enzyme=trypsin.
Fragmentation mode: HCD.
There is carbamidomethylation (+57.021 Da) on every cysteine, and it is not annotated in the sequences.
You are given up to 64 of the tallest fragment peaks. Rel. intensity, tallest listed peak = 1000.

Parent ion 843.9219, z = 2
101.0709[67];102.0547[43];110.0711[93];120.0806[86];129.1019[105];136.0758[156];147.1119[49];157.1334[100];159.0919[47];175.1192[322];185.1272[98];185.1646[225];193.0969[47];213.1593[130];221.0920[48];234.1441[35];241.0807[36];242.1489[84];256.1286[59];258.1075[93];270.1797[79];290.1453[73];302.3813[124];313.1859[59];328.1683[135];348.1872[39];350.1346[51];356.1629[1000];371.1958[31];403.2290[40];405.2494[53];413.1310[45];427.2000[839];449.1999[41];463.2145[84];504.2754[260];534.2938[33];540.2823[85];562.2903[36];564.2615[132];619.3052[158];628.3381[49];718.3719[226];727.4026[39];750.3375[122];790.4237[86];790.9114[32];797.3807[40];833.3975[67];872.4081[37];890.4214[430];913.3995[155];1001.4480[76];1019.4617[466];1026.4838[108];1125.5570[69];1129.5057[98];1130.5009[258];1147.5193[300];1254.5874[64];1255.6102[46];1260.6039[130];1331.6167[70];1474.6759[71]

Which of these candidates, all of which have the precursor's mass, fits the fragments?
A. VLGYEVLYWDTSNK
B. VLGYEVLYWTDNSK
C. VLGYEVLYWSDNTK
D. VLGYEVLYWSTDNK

B, VLGYEVLYWTDNSK. The counts of b and y ions that match are 12 for A, 14 for B, 11 for C and 11 for D.

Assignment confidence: very high
Labelled peaks: 147.1119 y1; 234.1441 y2; 348.1872 y3; 463.2145 y4; 564.2615 y5; 750.3375 y6; 913.3995 y7; 1026.4838 y8; 1125.5570 y9; 1254.5874 y10; 1474.6759 y12; 213.1593 b2; 270.1797 b3; 562.2903 b5; 129.1019 y1-H2O; 185.1646 a2; 534.2938 a5; 350.1346 internal GYE; 449.1999 internal GYEV; 102.0547 imm. E; 136.0758 imm. Y; 159.0919 imm. W; 1255.6102 y10 isotope